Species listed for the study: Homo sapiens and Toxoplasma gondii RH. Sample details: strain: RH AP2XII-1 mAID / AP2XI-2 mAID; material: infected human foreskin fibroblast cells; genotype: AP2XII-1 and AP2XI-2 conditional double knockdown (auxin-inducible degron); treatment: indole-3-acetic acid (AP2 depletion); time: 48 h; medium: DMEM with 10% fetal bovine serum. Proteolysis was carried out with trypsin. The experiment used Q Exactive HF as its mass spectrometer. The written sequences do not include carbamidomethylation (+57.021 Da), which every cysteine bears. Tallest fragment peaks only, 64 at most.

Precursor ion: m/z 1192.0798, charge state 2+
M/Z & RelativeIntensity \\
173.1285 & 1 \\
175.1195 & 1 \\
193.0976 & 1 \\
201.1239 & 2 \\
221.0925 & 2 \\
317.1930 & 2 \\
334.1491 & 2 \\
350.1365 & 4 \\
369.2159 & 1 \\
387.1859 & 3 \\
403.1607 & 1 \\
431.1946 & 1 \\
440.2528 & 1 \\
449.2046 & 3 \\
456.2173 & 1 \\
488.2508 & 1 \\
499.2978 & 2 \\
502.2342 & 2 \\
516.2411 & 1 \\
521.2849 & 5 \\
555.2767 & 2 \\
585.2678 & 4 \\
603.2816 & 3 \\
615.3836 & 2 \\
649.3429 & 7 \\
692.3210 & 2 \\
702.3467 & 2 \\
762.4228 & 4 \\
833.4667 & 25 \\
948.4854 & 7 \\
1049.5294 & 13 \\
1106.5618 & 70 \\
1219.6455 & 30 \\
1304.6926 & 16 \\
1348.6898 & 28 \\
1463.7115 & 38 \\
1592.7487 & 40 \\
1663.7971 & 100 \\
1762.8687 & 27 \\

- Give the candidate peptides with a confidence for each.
  TVADFSVAEDELGTDALQGFAAR (near certain)

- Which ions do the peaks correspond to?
    173.13 a2
  175.12 y1
  201.12 b2
  317.19 y3
  350.14 int. DFS
  387.19 b4
  449.20 int. DFSV
  516.24 b5-H2O
  521.28 y5
  603.28 b6-H2O
  649.34 y6
  702.35 b7-H2O
  762.42 y7
  833.47 y8
  948.49 y9
  1049.53 y10
  1106.56 y11
  1219.65 y12
  1348.69 y13
  1463.71 y14
  1592.75 y15
  1663.80 y16
  1762.87 y17

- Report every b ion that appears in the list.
  b2 and b4.